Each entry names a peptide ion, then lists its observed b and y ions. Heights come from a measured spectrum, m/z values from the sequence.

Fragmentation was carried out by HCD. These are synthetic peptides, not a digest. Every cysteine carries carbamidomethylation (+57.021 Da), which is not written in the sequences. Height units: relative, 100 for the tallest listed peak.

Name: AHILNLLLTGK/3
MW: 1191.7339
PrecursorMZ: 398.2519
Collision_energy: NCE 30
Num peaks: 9
147.113 38 y1
204.134 45 y2
209.103 20 b2
305.182 72 y3
322.187 28 b3
418.266 100 y4
531.350 18 y5
549.314 51 b5
662.398 84 b6

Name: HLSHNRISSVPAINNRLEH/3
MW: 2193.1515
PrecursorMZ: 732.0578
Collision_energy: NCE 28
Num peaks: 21
156.077 54 y1
251.150 50 b2
285.119 6 y2
373.196 5 b6^2
448.241 6 y7^2
473.254 6 b8^2
516.770 20 b9^2
532.286 64 y9^2
566.305 43 b10^2
650.349 17 b12^2
668.347 5 y5
782.390 12 y6
860.466 7 y15^2
895.474 10 y7
928.996 9 y16^2
966.512 9 y8
972.512 100 y17^2
1020.048 21 b18^2
1029.054 28 y18^2
1063.564 52 y9
1131.602 26 b10

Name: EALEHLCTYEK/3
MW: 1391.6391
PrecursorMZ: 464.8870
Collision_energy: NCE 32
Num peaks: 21
147.113 53 y1
201.087 6 b2
220.113 2 y3^2
270.637 1 y4^2
276.155 25 y2
314.171 1 b3
350.652 1 y5^2
407.194 2 y6^2
439.219 26 y3
475.724 100 y7^2
540.245 67 y8^2
580.273 1 b5
596.787 34 y9^2
632.306 8 y10^2
693.357 1 b6
700.297 53 y5
813.381 55 y6
853.387 1 b7
950.440 11 y7
1079.483 3 y8
1117.498 1 b9

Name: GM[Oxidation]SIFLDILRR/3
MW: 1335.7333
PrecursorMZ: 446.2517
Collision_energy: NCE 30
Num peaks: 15
175.119 11 y1
205.064 11 b2
279.198 28 y4^2
292.096 3 b3
331.220 1 y2
336.711 3 y5^2
393.253 10 y6^2
444.304 2 y3
466.787 52 y7^2
523.329 21 y8^2
557.388 3 y4
566.846 100 y9^2
672.415 2 y5
785.499 2 y6
932.568 2 y7

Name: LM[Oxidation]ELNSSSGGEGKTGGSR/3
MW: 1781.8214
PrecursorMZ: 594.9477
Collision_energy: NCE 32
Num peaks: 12
261.127 37 b2
390.169 41 b3
477.242 34 y5
496.741 24 y11^2
540.257 45 y12^2
583.773 50 y13^2
640.795 100 y14^2
662.358 27 y7
697.337 62 y15^2
761.858 90 y16^2
992.476 29 y11
1079.508 23 y12

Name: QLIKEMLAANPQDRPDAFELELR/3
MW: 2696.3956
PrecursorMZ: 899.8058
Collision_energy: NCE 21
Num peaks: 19
242.150 27 b2
288.203 36 y2
355.234 38 b3
612.372 12 b5
623.333 55 y10^2
793.402 53 y13^2
850.424 50 y14^2
856.496 22 b7
877.478 27 y7
885.942 86 y15^2
921.461 81 y16^2
927.533 15 b8
978.003 58 y17^2
1043.523 68 y18^2
1108.044 100 y19^2
1172.092 72 y20^2
1205.607 49 b21^2
1228.634 46 y21^2
1452.752 12 b13

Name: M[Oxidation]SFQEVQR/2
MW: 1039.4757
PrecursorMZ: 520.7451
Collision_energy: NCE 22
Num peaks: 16
175.119 38 y1
235.075 76 b2
303.178 49 y2
330.177 4 y5^2
382.143 53 b3
402.246 43 y3
403.711 18 y6^2
447.227 2 y7^2
510.202 21 b4
531.289 79 y4
639.244 16 b5
659.347 100 y5
738.313 13 b6
806.416 83 y6
866.371 10 b7
893.448 29 y7

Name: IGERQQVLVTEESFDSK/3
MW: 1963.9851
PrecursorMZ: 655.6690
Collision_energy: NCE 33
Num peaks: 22
147.113 9 y1
171.113 5 b2
234.145 38 y2
300.155 5 b3
349.172 23 y3
356.690 23 b6^2
406.225 42 b7^2
456.257 4 b4
462.767 10 b8^2
496.240 16 y4
512.301 2 b9^2
562.825 2 b10^2
583.272 38 y5
811.442 95 b7
841.357 32 y7
897.947 2 y15^2
924.526 59 b8
926.458 10 y16^2
942.405 100 y8
1023.595 15 b9
1041.474 47 y9
1154.558 18 y10

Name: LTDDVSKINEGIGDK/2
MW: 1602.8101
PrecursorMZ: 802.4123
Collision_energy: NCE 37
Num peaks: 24
147.113 47 y1
215.139 62 b2
262.140 31 y2
319.161 90 y3
330.166 12 b3
432.245 15 y4
445.193 70 b4
489.267 68 y5
530.785 7 y10^2
544.261 15 b5
580.320 5 y11^2
618.309 34 y6
637.833 7 y12^2
695.346 12 y13^2
732.352 79 y7
745.870 18 y14^2
759.388 8 b7
845.436 63 y8
872.472 14 b8
973.531 38 y9
1060.563 100 y10
1159.632 14 y11
1274.659 7 y12
1389.686 17 y13

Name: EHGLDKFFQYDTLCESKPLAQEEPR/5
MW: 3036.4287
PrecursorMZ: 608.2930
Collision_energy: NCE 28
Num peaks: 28
175.119 5 y1
267.109 20 b2
272.172 56 y2
329.661 5 y5^2
401.214 15 y3
414.206 3 b7^2
437.214 3 b4
470.248 10 y8^2
481.901 21 y12^3
494.561 5 b12^3
519.596 3 y13^3
530.257 53 y4
534.296 4 y9^2
551.769 7 b9^2
577.812 16 y10^2
642.333 40 y11^2
658.315 22 y5
680.336 4 b6
690.815 23 b11^2
722.348 100 y12^2
729.353 8 y6
741.338 42 b12^2
770.368 4 b19^3
794.047 4 b20^3
797.880 10 b13^2
877.896 4 b14^2
939.489 32 y8
1102.532 4 b9

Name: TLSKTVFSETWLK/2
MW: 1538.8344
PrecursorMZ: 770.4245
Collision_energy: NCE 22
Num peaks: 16
147.113 20 y1
215.139 19 b2
260.197 13 y2
302.171 16 b3
430.266 23 b4
531.314 11 b5
619.843 27 y10^2
630.382 17 b6
663.359 100 y11^2
763.398 28 y6
910.467 48 y7
1009.535 35 y8
1110.583 69 y9
1280.652 12 b11
1325.710 18 y11
1393.736 17 b12